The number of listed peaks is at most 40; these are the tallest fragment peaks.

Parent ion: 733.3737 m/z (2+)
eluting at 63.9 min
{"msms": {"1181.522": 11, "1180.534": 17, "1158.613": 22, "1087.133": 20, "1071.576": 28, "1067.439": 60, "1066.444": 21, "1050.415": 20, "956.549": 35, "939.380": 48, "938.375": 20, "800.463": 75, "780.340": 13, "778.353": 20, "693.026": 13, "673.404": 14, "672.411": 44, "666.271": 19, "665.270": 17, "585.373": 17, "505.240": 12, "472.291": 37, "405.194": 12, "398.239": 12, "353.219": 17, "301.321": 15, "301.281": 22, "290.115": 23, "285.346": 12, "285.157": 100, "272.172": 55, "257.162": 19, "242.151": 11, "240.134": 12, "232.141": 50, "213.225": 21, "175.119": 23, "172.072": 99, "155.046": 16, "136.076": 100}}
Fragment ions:
175.119  y1 +R
272.172  y2 +P
472.291  y4 +SL
585.373  y5 +L
672.411  y6 +S
800.463  y7 +Q
956.549  y9 +GV
1071.576  y10 +N(deam)
1158.613  y11 +S
666.271  b7
290.115  b3-H2O
285.157  internal GVQ
136.076  imm. Y
Best match: GSYSN(deam)GVQSLSLPR, very strong, 99%
Mods: deamidation on N5 | Molecular formula: C62H100N18O23 | Mass error: +8.2 ppm | Backbone bonds with an ion: 9 of 13 | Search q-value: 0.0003 | Observed mass: 1464.733 Da | Order not fixed by the main ion series: G1-Y3, G6-V7, S11-L12

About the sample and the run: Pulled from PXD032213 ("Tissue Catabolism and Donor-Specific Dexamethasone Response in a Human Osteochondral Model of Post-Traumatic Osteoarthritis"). Derived from Homo sapiens. Sample details: material: articular cartilage; clinical group: normal (Collins grade 0-1); treatment: no treatment; time: 21 days culture; medium: low-glucose phenol red-free DMEM. The proteins had been digested by trypsin. For these measurements the instrument was Q Exactive HF-X and fragmentation was done by HCD.